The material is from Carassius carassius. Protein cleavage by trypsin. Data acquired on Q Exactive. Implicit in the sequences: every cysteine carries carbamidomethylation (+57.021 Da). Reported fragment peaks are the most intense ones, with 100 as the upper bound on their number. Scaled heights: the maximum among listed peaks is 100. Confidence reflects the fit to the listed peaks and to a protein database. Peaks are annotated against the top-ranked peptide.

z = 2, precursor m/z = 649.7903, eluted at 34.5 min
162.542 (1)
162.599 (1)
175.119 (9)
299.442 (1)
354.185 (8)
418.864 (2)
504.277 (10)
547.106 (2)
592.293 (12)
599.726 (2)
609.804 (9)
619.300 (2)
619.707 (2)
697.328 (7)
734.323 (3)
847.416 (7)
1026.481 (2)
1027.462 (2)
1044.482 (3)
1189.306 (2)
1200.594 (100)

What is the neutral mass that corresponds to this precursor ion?
Computed: 1297.566 Da. Method: (m/z − 1.00728) × 2.

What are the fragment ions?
{"y1": 175.12, "y4": 504.28, "y5": 619.30, "y6": 734.32, "y7": 847.42, "y9-H3PO4": 1044.48, "b3-H3PO4": 354.19, "b6-H3PO4": 697.33, "b9-H3PO4": 1026.48}

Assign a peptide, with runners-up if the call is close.
RNT[Phospho]LDDTLDR
Est. probability: 0.99

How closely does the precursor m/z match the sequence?
With a calculated m/z of 649.7905, the error comes to -0.2 ppm.

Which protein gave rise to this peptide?
Catenin delta-1-like isoform X1 (LOC113071693, A0A6P6MW29, Carassius auratus), residues 895 to 904; the same sequence is also encoded elsewhere (other genes: 2).

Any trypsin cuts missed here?
1 left uncut: after R1.

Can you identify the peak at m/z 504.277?
The peak at m/z 504.277 belongs to y4, i.e. the last 4 residues (TLDR), charge 1+.